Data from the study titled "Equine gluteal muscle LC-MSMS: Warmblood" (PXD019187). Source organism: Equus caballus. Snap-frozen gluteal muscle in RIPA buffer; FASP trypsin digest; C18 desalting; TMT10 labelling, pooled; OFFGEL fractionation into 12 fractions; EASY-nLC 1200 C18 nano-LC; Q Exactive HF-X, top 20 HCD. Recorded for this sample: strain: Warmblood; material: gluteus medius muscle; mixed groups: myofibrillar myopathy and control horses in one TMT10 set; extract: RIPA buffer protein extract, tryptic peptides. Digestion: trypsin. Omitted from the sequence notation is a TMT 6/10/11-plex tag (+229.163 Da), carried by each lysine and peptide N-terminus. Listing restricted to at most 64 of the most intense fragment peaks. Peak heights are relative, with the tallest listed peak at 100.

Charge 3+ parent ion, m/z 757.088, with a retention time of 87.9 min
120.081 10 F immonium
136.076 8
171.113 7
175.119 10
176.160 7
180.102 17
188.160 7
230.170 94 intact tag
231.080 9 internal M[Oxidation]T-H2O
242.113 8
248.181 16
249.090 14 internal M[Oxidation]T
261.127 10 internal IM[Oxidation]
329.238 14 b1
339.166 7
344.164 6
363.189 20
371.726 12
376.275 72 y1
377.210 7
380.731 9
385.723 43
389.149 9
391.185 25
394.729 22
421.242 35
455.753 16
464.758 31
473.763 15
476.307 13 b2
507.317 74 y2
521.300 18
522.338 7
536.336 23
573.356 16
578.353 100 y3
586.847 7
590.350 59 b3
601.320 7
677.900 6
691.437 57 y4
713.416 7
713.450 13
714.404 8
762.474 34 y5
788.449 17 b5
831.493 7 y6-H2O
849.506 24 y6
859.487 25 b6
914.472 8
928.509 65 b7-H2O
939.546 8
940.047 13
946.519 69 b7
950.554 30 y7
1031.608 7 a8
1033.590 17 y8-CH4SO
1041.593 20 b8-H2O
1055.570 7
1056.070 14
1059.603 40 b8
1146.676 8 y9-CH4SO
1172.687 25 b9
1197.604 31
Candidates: {"VFNPTASIIM[Oxidation]TSALAMK": "99%"}
Mods: oxidation on M10 | Elemental formula: C96[13C]8H175N21[15N]2O28S2 | Matched intensity: 63% | Order not fixed by the main ion series: P4-T5